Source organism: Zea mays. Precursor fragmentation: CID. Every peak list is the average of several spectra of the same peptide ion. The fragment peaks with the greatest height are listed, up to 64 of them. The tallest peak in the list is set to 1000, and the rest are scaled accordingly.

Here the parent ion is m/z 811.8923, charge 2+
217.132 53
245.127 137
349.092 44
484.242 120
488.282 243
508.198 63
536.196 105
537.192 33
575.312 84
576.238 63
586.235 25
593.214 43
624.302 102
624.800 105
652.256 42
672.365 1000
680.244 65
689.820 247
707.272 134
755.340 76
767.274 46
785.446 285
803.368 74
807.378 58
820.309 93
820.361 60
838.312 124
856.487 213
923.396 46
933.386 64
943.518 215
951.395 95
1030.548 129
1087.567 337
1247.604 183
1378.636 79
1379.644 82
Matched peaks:
| m/z | ion |
|---|---|
| 217.132 | a2 |
| 245.127 | b2 |
| 349.092 | int MC(cam)G |
| 488.282 | y4 |
| 508.198 | a4 |
| 536.196 | b4 |
| 537.192 | b4+i |
| 575.312 | y5 |
| 593.214 | b5 |
| 624.302 | y12^2 |
| 624.800 | y12^2+i |
| 652.256 | a6 |
| 672.365 | y6 |
| 680.244 | b6 |
| 689.820 | y13^2 |
| 755.340 | y14^2 |
| 767.274 | b7 |
| 785.446 | y7 |
| 803.368 | p-NH3^2 |
| 820.309 | b8-H2O |
| 838.312 | b8 |
| 856.487 | y8 |
| 923.396 | a9 |
| 933.386 | b9-H2O |
| 943.518 | y9 |
| 951.395 | b9 |
| 1030.548 | y10 |
| 1087.567 | y11 |
| 1247.604 | y12 |
| 1378.636 | y13 |
| 1379.644 | y13+i |
Best hit: LMMC(cam)GSSALPSPLMK
ID confidence: high
Molecular formula: C68H119N17O20S4
Calculated mass: 1621.7700 Da